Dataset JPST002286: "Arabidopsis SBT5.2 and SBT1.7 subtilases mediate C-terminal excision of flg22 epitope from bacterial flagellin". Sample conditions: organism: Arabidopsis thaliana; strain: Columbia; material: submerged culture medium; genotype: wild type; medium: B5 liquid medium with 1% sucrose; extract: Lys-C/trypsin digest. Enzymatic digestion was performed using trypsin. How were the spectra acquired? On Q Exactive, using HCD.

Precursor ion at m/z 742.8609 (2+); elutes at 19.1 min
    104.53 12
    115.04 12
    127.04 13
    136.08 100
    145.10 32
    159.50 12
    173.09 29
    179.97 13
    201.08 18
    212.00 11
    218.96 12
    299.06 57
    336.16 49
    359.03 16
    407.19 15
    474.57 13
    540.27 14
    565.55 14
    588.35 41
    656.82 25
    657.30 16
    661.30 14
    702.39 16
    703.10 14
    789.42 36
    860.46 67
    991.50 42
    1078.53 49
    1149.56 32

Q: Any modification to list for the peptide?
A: Modifications to report: none.

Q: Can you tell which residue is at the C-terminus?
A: K, that is, lysine.

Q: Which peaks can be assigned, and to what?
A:
136.08 immonium Y
145.10 a2
173.09 b2
336.16 b3
407.19 b4
588.35 y5
656.82 y12^2
661.30 b13-NH3^2
702.39 y6
789.42 y7
860.46 y8
991.50 y9
1078.53 y10
1149.56 y11

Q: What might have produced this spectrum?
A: TAYASMASNPTSRK, probability 99%

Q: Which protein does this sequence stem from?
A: Class V chitinase (ChiC, O81862, Arabidopsis thaliana), residues 104 to 117; number of other genes with the same peptide: 3.

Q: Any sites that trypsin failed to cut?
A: 1, on the C-terminal side of R13.